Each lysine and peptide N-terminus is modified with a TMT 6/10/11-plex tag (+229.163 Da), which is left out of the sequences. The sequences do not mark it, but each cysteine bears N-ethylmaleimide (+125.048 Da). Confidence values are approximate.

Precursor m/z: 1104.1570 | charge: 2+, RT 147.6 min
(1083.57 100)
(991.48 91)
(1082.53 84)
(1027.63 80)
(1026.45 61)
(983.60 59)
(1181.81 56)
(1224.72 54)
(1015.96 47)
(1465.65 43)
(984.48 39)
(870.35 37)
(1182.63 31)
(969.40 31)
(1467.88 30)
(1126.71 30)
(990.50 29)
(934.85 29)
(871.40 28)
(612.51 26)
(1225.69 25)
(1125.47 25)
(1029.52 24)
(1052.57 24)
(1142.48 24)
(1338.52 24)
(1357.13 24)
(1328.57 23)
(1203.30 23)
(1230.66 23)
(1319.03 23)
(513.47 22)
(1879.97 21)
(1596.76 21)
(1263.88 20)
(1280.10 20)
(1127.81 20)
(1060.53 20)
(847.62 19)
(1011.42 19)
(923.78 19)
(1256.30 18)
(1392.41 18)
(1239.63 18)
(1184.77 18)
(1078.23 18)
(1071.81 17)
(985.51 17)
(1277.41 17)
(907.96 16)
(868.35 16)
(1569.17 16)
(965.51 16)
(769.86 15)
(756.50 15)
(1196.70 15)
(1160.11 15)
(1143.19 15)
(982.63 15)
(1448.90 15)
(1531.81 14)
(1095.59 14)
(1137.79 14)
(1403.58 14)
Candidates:
1. VAIVEELVVGYETSLK [fairly confident, 90%]
PTMs: only the fixed ones
Elemental formula: C96[13C]8H173N19[15N]2O30
Theoretical neutral mass: 2206.2866 Da
Intensity explained: 31%
Protein match: N-alpha-acetyltransferase 15, NatA auxiliary subunit (Naa15, Q80UM3)
Taxon: Mus musculus
Neutral mass: 2206.299 Da
Order taken from the database: V1-I3, Y11-K16
Fragment ions: b3+ at 513.47 | b4+ at 612.51 | b6+ at 870.35 | b7-H2O+ at 965.51 | y6+ at 969.40 | b7+ at 983.60 | b7+ M+1 at 984.48 | y7+ at 1026.45 | b8+ at 1082.53 | y8+ at 1125.47 | b9+ at 1181.81 | b9+ M+1 at 1182.63 | y9+ at 1224.72 | y9+ M+1 at 1225.69

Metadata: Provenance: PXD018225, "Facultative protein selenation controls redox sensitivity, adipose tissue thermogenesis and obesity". The sample analysed here came from Mus musculus. Digestion enzyme: trypsin. Fragmentation was carried out by CID, with LTQ Orbitrap Velos as the instrument. Expect fragment mass errors of up to 0.5 m/z.